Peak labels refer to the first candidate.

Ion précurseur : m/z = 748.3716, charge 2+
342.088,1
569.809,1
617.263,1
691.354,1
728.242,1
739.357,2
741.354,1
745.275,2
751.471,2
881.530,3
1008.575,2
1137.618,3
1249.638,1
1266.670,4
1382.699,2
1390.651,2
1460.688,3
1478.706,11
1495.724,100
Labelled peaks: y6 751.471, y8 1008.575, y9 1137.618, y10 1266.670, b6 745.275, y10-NH3 1249.638, b3-NH3 342.088, b6-NH3 728.242, b10-NH3²⁺ 617.263, precursor-H2O²⁺ 739.357, precursor 1495.724
Suggested sequence: DNEEQEYIKTVK (high)
PTMs: none; Formula: C64H102N16O25; Explained intensity: 83%; Cleavages seen: 4 of 11; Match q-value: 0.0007; Measured neutral mass: 1494.729 Da; Peptide ends: one end was not made by the enzyme

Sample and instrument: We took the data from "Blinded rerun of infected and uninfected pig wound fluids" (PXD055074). The sample material stems from Sus scrofa domesticus. The sample: material: wound fluid from dressing; time: 24 hours post infection (day 1); extract: endogenous peptides (30 kDa filtrate). Proteolytic enzyme: trypsin. For these measurements the instrument was timsTOF HT.